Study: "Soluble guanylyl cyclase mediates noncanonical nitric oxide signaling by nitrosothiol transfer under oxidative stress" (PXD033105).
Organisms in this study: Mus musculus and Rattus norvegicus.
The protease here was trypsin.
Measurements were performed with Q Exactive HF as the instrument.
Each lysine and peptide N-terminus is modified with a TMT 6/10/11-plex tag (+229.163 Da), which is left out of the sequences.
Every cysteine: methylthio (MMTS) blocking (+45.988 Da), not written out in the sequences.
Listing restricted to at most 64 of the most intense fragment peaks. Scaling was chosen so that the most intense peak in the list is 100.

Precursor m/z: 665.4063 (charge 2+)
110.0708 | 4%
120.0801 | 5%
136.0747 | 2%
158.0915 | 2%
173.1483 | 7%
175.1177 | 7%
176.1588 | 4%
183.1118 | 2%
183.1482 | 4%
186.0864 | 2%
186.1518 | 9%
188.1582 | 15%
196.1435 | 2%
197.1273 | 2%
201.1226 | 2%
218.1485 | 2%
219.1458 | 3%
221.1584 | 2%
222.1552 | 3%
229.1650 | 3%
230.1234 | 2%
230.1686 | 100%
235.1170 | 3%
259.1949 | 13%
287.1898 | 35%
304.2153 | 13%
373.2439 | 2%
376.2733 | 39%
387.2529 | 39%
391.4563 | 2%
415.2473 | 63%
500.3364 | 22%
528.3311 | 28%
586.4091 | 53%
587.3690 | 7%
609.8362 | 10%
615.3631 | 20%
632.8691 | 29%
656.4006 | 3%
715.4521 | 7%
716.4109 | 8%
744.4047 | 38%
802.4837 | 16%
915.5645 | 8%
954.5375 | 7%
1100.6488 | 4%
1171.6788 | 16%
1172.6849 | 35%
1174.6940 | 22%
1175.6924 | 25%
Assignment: GQISEPLK, high, 99%
Modified residues: only the fixed ones
Molecular formula: C54[13C]8H106N12[15N]2O17
Precursor error: -6.7 ppm
Explained intensity: 68%
Observed mass: 1328.798 Da
Order not fixed by the main ion series: P6-L7
Explained peaks: IS-H2O internal (183.1118) | IS internal (201.1226) | cleaved tag (230.1686) | a1 (259.1949) | b1 (287.1898) | y1 (376.2733) | a2 (387.2529) | b2 (415.2473) | a3 (500.3364) | b3 (528.3311) | y3 (586.4091) | a4 (587.3690) | b4 (615.3631) | prec-H2O++ (656.4006) | y4 (715.4521) | a5 (716.4109) | b5 (744.4047) | y5 (802.4837) | y6 (915.5645) | b7 (954.5375)